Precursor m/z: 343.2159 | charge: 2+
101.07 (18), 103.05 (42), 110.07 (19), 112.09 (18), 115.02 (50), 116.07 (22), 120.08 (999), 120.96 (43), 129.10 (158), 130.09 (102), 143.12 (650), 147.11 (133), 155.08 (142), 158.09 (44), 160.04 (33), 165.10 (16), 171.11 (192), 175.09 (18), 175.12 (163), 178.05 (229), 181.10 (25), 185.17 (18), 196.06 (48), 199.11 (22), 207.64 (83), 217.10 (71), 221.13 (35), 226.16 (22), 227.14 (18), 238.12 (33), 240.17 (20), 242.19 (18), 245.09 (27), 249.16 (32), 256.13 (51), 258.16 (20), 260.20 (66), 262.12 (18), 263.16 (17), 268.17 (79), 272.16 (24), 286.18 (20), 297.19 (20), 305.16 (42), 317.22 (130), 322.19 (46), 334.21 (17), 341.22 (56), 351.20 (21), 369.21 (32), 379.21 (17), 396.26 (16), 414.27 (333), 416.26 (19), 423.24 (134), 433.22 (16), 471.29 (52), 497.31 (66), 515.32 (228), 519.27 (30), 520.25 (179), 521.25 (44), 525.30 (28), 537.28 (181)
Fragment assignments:
y1+	147.11
y2+	260.20
y3+	317.22
y4+	414.27
y4++	207.64
y5+	515.32
y5++	258.16
b2+	171.11
b3+	272.16
b4+	369.21
y1-H2O+	129.10
y1-NH3+	130.09
y2-H2O+	242.19
y4-H2O+	396.26
y5-H2O+	497.31
y5-H2O++	249.16
b4-H2O+	351.20
a2+	143.12
a4+	341.22
prec-H2O++	334.21
int TPG-H2O	238.12
int TPG	256.13
int PGL	268.17
Top hit: GLTPGLK
Estimated confidence: 0.90
Error: +0.3 ppm
Explained intensity: 46%
Bonds covered: 5 of 6
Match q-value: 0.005
Protein match: Long-chain-fatty-acid--CoA ligase 5 (Acsl5, Q8JZR0)
Position in protein: 201-207
Organism: Mus musculus
Order not fixed by the main ion series: G1-L2

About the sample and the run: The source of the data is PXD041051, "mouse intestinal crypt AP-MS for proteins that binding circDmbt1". Organism of origin: Mus musculus. Conditions of this sample: material: intestinal crypt protein extract; treatment: control RNA probe pull-down; extract: biotin RNA probe pull-down eluate. The protein sample was treated with trypsin for digestion. Spectra from Q Exactive, fragmentation method HCD.